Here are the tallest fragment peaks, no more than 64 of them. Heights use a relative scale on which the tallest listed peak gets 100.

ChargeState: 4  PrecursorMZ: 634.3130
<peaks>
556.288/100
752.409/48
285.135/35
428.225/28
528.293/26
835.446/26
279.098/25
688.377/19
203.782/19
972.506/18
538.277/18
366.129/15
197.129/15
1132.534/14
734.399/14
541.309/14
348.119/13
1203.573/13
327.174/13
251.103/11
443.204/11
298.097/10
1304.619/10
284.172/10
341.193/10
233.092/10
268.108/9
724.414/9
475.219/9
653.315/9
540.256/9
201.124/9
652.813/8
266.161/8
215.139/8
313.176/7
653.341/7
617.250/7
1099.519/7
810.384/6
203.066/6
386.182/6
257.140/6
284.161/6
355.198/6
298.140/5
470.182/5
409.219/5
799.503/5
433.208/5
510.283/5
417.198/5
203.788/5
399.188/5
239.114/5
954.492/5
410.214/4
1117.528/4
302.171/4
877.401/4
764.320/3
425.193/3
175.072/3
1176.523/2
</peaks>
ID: FHTGLPVYDSITAC[+57.0215]HFFISGHK, probability 99%
Error: +0.6 ppm
Explained intensity: 86%
Bond coverage: 18 of 21
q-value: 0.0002
Observed mass: 2533.223 Da
Order taken from the database: F1-H2, D9-S10, H21-K22
Interpreted peaks: 284.172 y2, 341.193 y3, 428.225 y4, 541.309 y5, 688.377 y6, 835.446 y7, 972.506 y8, 1132.534 y9, 1203.573 y10, 1304.619 y11, 652.813 y11^2, 810.384 y14^2, 285.135 b2, 386.182 b3, 443.204 b4, 556.288 b5, 653.341 b6, 327.174 b6^2, 752.409 b7, 1117.528 b10, 266.161 y2-H2O, 410.214 y4-H2O, 409.219 y7-H2O^2, 954.492 y8-H2O, 425.193 b4-H2O, 538.277 b5-H2O, 734.399 b7-H2O, 1099.519 b10-H2O, 257.140 a2, 528.293 a5, 724.414 a7, 175.072 int. DS-CO, 197.129 int. PV, 201.124 int. SI, 203.066 int. DS, 215.139 int. IT, 239.114 int. HT, 251.103 int. YD-CO, 279.098 int. YD, 284.161 int. SIT-H2O, 298.097 int. C[+57.0215]H, 302.171 int. SIT, 348.119 int. YDS-H2O, 366.129 int. YDS, 417.198 int. DSIT, 470.182 int. TAC[+57.0215]H, 475.219 int. PVYD, 653.315 y11^2 iso1

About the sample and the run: Cleavage enzyme: trypsin. Acquisition instrument: Q Exactive.